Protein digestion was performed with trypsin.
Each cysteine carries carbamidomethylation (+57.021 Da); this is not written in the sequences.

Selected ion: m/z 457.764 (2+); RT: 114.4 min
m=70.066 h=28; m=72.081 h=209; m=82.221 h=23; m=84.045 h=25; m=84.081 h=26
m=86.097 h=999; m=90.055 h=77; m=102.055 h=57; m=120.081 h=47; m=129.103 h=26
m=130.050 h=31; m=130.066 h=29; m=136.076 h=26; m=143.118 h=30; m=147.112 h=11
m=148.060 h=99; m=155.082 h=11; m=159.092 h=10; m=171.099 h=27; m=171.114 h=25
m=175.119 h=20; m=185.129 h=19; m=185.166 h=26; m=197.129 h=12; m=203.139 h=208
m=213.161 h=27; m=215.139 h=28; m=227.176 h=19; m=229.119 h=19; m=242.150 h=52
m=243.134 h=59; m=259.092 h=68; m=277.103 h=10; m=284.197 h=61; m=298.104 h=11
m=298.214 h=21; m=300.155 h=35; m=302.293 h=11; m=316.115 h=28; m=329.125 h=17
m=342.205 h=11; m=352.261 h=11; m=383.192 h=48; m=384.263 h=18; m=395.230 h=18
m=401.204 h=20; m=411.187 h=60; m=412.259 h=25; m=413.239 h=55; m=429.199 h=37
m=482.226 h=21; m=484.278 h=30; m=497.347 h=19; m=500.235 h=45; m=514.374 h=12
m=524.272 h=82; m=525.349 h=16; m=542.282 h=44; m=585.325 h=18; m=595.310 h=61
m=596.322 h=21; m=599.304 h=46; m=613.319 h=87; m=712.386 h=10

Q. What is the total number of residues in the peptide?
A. The peptide is 9 residues long.

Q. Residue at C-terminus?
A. A, that is, alanine.

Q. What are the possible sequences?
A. EADILAVLA
Certainty: 99%

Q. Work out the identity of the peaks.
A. 72.081 [immonium V]; 84.045 [immonium E-H2O]; 86.097 [immonium L/I]; 90.055 [y1]; 102.055 [a1]; 143.118 [int. AV-CO]; 171.114 [int. AV]; 185.129 [y2-H2O]; 185.166 [int. VL-CO]; 203.139 [y2]; 213.161 [int. VL]; 227.176 [int. IL]; 229.119 [int. DI]; 284.197 [y3-H2O]; 298.104 [b3-H2O]; 298.214 [int. ILA]; 300.155 [int. ADI]; 316.115 [b3]; 342.205 [int. DIL]; 401.204 [a4]; 411.187 [b4-H2O]; 413.239 [int. ADIL]; 429.199 [b4]; 524.272 [b5-H2O]; 542.282 [b5]; 585.325 [a6]; 595.310 [b6-H2O]; 613.319 [b6]; 712.386 [b7]

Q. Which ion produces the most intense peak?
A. m/z 86.097 is assigned as immonium L/I, that is, the immonium ion of leucine or isoleucine.

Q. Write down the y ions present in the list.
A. y1 and y2.